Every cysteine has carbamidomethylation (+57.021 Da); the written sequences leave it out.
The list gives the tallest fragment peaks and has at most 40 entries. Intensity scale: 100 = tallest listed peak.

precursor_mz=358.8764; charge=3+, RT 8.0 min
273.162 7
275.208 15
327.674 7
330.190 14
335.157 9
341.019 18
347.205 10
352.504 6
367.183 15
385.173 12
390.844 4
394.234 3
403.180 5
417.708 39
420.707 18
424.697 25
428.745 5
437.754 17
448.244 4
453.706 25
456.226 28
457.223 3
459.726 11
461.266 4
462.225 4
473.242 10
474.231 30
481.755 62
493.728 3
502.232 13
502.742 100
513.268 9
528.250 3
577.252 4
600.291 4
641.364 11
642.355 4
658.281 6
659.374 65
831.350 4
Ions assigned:
y2+	275.208
y6+	659.374
y6++	330.190
y7++	394.234
y8++	437.754
y6-H2O+	641.364
y8-H2O++	428.745
int(PTAD)	385.173
int(PTADK)	513.268
Leading candidate: SLSKPTADKK (0.99)
Elemental formula: C46H83N13O16; Theoretical neutral mass: 1073.6081 Da; Mass error: -0.7 ppm; Cleavages seen: 4 of 9; Protein match: Chaperonin GroEL 1 (groEL1, Q1D3Y5); Protein's organism: Myxococcus xanthus; Precursor neutral mass: 1073.607 Da

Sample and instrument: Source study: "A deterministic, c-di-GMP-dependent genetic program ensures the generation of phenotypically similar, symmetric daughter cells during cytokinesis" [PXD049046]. In terms of species, the sample is from Myxococcus xanthus. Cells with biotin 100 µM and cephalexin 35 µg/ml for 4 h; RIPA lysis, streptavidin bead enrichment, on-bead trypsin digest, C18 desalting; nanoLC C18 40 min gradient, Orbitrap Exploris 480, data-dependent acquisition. The sample: material: cells; treatment: biotin 100 µM and cephalexin 35 µg/ml; time: 4 h; medium: 1% CTT liquid medium; extract: streptavidin enrichment of biotinylated proteins, on-bead tryptic digest. Enzymatic digestion was performed using trypsin. The measurements used Orbitrap Exploris 480 as the mass spectrometer and HCD for fragmentation.